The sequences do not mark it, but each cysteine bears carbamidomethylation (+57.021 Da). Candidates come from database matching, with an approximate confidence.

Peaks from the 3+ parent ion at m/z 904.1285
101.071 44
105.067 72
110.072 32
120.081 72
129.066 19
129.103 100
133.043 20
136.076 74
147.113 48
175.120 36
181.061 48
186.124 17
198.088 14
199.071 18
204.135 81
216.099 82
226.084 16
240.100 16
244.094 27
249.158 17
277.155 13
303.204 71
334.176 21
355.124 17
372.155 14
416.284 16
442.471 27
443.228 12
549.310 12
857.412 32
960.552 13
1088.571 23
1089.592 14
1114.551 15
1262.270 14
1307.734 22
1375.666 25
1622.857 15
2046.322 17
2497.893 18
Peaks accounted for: 147.113 -> y_1, 204.135 -> y_2, 303.204 -> y_3, 416.284 -> y_4, 960.552 -> y_9, 549.310 -> y_10++, 1307.734 -> y_12, 216.099 -> b_2, 129.103 -> y_1-H2O, 186.124 -> y_2-H2O, 198.088 -> b_2-H2O, 199.071 -> b_2-NH3, 101.071 -> immonium Q, 110.072 -> immonium H
Candidates:
- SQQDQGGIAEIEM(ox)PIHISNVMIVGK: 0.90
Formula: C115H192N32O39S2; Calculated monoisotopic mass: 2709.3466 Da; Precursor mass error: +6.3 ppm; Share of listed intensity explained: 45%; Cleavages seen: 8 of 24; Order not fixed by the main ion series: S1-Q2, Q3-M13, P14-I15, I17-M21

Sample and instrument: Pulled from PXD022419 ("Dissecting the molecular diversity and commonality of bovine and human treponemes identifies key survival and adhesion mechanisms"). Sample details: organism: Treponema sp. T19; material: cell pellet. Digest: trypsin. Analysis was carried out on Q Exactive.